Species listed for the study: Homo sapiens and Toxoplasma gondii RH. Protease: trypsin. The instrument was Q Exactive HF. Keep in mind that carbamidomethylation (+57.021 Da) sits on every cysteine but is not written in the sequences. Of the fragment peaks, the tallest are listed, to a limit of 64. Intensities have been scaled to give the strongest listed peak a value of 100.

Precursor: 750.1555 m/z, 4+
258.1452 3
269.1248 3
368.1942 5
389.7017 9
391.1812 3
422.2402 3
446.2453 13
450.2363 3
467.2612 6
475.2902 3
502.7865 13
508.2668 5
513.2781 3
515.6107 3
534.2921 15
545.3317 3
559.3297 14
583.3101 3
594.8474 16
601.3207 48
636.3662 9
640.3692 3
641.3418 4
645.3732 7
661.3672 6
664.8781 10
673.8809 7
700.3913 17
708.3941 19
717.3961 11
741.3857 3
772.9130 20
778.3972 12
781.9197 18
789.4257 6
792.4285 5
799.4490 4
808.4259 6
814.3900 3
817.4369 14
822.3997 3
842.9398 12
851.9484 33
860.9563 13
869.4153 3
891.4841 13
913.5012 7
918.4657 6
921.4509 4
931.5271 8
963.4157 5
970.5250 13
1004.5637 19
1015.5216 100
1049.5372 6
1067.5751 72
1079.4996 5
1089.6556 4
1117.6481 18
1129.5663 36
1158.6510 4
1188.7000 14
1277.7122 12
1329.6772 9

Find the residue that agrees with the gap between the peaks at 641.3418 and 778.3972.
The residue mass of histidine (H) is 137.0589, which matches the gap of 137.0554.

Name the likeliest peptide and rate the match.
* QRLDAGHIILATGSEASPLPGNVVPIDEK, probability 98%

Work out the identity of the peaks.
ion	m/z
y2-H2O+	258.1452
internal PGN	269.1248
internal PGNV	368.1942
b7++	389.7017
y3+	391.1812
b8++	446.2453
internal PGNVV	467.2612
b9++	502.7865
b4+	513.2781
y10++	534.2921
b10++	559.3297
y5-H2O+	583.3101
b11++	594.8474
y5+	601.3207
b12-H2O++	636.3662
b6+	641.3418
b12++	645.3732
b13-H2O++	664.8781
b13++	673.8809
y6+	700.3913
b14-H2O++	708.3941
b14++	717.3961
b15-H2O++	772.9130
b7+	778.3972
b15++	781.9197
y7+	799.4490
b16-H2O++	808.4259
b16++	817.4369
b17-H2O++	851.9484
b17++	860.9563
b8+	891.4841
y8+	913.5012
y9+	970.5250
b9+	1004.5637
y10+	1067.5751
a10+	1089.6556
b10+	1117.6481
b11+	1188.7000
y12+	1277.7122

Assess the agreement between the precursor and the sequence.
Expected m/z 750.1556; deviation -0.1 ppm.